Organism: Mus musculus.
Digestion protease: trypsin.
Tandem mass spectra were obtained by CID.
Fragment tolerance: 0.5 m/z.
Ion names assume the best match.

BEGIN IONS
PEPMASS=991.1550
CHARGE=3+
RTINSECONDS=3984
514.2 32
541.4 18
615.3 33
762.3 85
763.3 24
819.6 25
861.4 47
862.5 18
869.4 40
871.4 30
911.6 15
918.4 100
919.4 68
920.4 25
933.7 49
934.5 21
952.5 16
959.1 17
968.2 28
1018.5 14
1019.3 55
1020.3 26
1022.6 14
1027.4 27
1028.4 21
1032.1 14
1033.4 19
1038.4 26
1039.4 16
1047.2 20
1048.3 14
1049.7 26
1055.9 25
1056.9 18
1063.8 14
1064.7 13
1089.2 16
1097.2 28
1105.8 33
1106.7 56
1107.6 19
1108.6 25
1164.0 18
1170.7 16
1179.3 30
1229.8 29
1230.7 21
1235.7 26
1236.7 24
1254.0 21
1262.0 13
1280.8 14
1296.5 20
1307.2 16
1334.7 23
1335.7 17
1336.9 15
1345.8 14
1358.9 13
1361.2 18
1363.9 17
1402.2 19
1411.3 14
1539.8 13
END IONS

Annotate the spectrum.
514.2 -> y4, 615.3 -> y5 +T, 762.3 -> y6 +F, 1106.7 -> y10, 1235.7 -> y11 +E, 1334.7 -> y12 +V, 819.6 -> b15^2, 869.4 -> b16^2 +V, 933.7 -> b17^2 +E, 1105.8 -> b21^2, 1179.3 -> b22^2 +F, 1229.8 -> b23^2 +T, 1345.8 -> b25^2 +TM, 968.2 -> b18-H2O^2, 861.4 -> y7 or b7, 918.4 -> y8 or b8, 1018.5 -> b19-H2O^2 or y19-H2O^2, 1027.4 -> y19^2 or b19^2, 1055.9 -> y20^2 or b20^2, 763.3 -> y6 iso1, 1107.6 -> y10 iso1, 1236.7 -> y11 iso1, 1335.7 -> y12 iso1

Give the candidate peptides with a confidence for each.
DPTNIK[+6.0201]WGEAGAEYVVESTGVFTTMEK[+6.0201] - 99%

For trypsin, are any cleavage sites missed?
None present.